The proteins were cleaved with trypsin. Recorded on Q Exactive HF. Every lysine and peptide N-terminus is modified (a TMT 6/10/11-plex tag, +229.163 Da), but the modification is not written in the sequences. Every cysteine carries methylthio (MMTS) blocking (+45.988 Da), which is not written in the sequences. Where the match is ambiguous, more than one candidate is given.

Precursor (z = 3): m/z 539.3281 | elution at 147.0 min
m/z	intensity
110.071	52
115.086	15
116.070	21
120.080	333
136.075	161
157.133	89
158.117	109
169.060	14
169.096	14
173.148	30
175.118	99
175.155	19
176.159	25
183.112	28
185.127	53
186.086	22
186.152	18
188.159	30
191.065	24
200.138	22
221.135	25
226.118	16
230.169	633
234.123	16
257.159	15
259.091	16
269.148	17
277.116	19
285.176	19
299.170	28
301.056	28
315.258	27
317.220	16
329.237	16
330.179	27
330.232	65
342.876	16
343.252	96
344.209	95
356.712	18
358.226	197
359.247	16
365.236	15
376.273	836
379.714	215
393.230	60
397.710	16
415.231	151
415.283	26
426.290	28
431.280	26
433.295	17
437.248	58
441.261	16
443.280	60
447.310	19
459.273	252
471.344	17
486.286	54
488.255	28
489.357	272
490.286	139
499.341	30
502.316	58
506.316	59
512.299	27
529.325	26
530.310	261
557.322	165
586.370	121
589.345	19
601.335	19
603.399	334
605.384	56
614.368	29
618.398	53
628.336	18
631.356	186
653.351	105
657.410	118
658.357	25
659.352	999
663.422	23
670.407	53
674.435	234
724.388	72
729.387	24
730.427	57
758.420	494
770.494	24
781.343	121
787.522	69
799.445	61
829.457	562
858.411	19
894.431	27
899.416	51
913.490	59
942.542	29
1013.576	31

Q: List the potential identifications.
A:
#1 QTAEVALANLK | 99%

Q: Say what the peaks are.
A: {"157.133": "internal-AL-CO", "185.127": "internal-AL", "186.086": "internal-AN", "230.169": "intact tag", "299.170": "internal-LAN", "330.232": "a(1)+", "358.226": "b(1)+", "359.247": "y(1)-NH3+", "376.273": "y(1)+", "431.280": "a(2)+", "441.261": "b(2)-H2O+", "459.273": "b(2)+", "471.344": "y(2)-H2O+", "489.357": "y(2)+", "502.316": "a(3)+", "512.299": "b(3)-H2O+", "530.310": "b(3)+", "586.370": "y(3)-NH3+", "603.399": "y(3)+", "631.356": "a(4)+", "657.410": "y(4)-NH3+", "659.352": "b(4)+", "674.435": "y(4)+", "730.427": "a(5)+", "758.420": "b(5)+", "770.494": "y(5)-NH3+", "787.522": "y(5)+", "829.457": "b(6)+", "942.542": "b(7)+", "1013.576": "b(8)+"}

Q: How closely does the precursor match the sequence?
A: Calculated m/z: 539.3310; error: -5.3 ppm.

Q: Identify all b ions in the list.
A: b1, b2, b3, b4, b5, b6, b7 and b8.